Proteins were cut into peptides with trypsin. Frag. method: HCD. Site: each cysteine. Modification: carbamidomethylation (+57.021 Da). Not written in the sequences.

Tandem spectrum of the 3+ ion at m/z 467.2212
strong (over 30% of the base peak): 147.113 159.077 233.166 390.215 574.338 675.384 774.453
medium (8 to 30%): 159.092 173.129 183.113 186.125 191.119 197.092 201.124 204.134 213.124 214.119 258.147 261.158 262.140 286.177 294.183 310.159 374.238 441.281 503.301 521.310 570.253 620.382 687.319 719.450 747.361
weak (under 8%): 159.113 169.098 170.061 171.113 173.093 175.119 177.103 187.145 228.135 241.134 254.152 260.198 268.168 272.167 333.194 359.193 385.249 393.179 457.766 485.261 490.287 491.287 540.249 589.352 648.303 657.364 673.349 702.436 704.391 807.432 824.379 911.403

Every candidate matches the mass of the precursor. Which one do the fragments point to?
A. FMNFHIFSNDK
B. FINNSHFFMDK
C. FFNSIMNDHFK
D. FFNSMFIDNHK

FINNSHFFMDK (B). For the b and y ions, the match counts are 2 for A, 10 for B, 2 for C and 1 for D.

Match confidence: 99%
Interpreted peaks: 147.113 [y1], 197.092 [y3^2+], 233.166 [a2], 261.158 [b2], 262.140 [y2], 393.179 [y3], 540.249 [y4], 570.253 [y9^2+], 687.319 [y5], 824.379 [y6], 911.403 [y7]